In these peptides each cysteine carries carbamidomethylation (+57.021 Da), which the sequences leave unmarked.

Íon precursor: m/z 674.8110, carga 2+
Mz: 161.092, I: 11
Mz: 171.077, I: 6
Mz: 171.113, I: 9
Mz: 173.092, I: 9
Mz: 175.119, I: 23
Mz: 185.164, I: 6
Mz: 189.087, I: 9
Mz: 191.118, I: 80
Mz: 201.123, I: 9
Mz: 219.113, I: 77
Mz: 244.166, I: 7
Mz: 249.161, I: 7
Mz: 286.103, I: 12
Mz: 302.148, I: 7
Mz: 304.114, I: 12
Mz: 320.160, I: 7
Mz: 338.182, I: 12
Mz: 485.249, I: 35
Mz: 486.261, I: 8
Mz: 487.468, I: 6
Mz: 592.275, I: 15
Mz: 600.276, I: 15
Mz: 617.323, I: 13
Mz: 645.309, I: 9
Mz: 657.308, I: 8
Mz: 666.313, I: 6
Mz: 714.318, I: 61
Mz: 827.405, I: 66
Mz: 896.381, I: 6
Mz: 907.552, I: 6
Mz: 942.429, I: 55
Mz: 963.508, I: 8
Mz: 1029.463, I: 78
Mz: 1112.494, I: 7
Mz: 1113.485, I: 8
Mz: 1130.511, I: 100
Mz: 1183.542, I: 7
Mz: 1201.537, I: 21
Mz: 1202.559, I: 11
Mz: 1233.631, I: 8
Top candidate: FATSDLNDFYR
P(correct): 99%
Modified residues: none | Elemental formula: C61H85N15O20 | Calculated mass: 1347.6095 Da | Cleavages seen: 10 of 10 | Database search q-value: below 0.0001 | Protein match: DNA-directed RNA polymerase subunit beta' (rpoC, O67763) | Protein positions: 391-401 | Observed mass: 1347.607 Da | Order not fixed by the main ion series: none
Identified fragments: {"y9": 1130.511, "a2": 191.118, "y8": 1029.463, "b2": 219.113, "y6": 827.405, "y5": 714.318, "y7": 942.429, "y3": 485.249, "y1": 175.119, "y10": 1201.537, "y10-H2O^2": 592.275, "y4": 600.276, "y2": 338.182, "internal TSD-H2O": 286.103, "internal TSD": 304.114, "internal TS-CO": 161.092, "internal TS": 189.087, "internal AT": 173.092, "y9-NH3": 1113.485, "y10-H2O": 1183.542, "y9-H2O": 1112.494, "b3": 320.160, "b3-H2O": 302.148, "internal TS-H2O": 171.077}

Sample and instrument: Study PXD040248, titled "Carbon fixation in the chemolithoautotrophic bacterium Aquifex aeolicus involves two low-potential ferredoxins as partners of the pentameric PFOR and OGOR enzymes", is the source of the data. Origin (species): Aquifex aeolicus. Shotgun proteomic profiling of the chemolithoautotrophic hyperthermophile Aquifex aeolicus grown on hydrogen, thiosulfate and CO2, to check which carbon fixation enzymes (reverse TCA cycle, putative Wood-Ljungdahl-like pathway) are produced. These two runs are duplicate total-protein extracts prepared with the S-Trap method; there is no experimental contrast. Experimental condition: strain: VF5; material: cells; medium: SME mineral medium with H2/CO2 and thiosulfate; time: late exponential phase; extract: soluble fraction. For digestion, trypsin was used. Setup: Q Exactive, HCD.